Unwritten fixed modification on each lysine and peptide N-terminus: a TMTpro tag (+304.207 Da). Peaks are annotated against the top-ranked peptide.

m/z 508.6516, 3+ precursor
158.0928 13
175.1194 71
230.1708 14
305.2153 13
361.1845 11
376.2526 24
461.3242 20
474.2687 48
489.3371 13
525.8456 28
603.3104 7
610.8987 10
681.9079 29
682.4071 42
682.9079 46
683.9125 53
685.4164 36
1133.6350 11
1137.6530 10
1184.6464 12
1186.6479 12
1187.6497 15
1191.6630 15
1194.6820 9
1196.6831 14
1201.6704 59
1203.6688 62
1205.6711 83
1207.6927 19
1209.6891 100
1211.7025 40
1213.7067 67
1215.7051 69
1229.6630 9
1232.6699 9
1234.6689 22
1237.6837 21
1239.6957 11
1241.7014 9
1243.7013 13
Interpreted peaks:
175.1194: y1 +R
361.1845: y3 +GE
474.2687: y4 +L
603.3104: y5 +E
376.2526: b1 +A
489.3371: b2 +I
461.3242: b3^2 +K
525.8456: b4^2 +E
610.8987: b6^2 +LG
158.0928: y1-NH3
305.2153: tag ion
First choice: AIKELGER
Posterior probability: 0.99
Formula: C55[13C]14H120N14[15N]4O19; Calculated monoisotopic mass: 1522.9328 Da; Precursor error: +0.1 ppm; Matched intensity: 22%; Bond coverage: 7 of 7; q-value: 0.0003; From protein: Reticulon-3 (Rtn3, Q9ES97); Location: 685-692; Species: Mus musculus; Precursor neutral mass: 1522.933 Da; Residues the ladder does not order: none

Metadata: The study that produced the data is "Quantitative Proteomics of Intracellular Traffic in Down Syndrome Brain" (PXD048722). Material from Mus musculus was analysed. Experimental condition: strain: Ts65Dn x B6C3F1 offspring; material: cerebral cortex synaptic fraction; extract: Triton-insoluble synaptic fraction. Peptides were produced with trypsin as the protease. Note that the instrument was Orbitrap Fusion.